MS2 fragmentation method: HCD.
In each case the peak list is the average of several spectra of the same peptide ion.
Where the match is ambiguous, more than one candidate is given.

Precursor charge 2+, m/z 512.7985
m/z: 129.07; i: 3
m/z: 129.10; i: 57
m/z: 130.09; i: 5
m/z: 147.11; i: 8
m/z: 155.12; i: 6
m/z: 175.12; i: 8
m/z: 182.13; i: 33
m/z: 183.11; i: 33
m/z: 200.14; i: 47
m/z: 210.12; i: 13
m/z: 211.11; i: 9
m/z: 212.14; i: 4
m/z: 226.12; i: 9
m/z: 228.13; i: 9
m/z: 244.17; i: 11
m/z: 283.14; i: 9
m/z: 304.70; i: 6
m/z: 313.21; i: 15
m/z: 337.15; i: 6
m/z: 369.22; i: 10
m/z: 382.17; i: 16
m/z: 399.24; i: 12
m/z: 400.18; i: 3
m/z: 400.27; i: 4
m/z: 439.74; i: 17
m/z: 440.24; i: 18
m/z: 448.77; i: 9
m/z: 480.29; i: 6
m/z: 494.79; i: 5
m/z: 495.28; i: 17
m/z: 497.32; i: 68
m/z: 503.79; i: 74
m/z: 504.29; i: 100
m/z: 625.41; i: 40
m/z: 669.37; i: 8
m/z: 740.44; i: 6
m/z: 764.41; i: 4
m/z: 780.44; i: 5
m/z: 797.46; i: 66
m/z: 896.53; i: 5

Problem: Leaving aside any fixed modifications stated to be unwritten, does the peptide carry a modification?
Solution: Negative.

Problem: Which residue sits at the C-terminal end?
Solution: Lysine, written K.

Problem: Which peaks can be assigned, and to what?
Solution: y1 at 147.11 | y2 at 244.17 | y3 at 400.27 | y4 at 497.32 | y5 at 625.41 | y5(2+) at 313.21 | y6 at 740.44 | y7 at 797.46 | y7(2+) at 399.24 | y8 at 896.53 | y8(2+) at 448.77 | b2 at 228.13 | b4 at 400.18 | b8(2+) at 439.74 | y1-H2O at 129.10 | y1-NH3 at 130.09 | y4-NH3 at 480.29 | y5-NH3(2+) at 304.70 | y7-NH3 at 780.44 | b2-H2O at 210.12 | b2-NH3 at 211.11 | b4-H2O at 382.17 | b7-NH3 at 764.41 | a2 at 200.14 | precursor-H2O(2+) at 503.79 | precursor-NH3(2+) at 504.29 | b8(2+) M+1 at 440.24

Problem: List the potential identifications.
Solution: {"QVGDKPRPK": 0.99}

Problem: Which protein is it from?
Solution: Transcription termination/antitermination protein NusG (nusG, P0AFG0), residues 117 to 125.

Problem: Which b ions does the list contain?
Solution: b2, b4 and b8.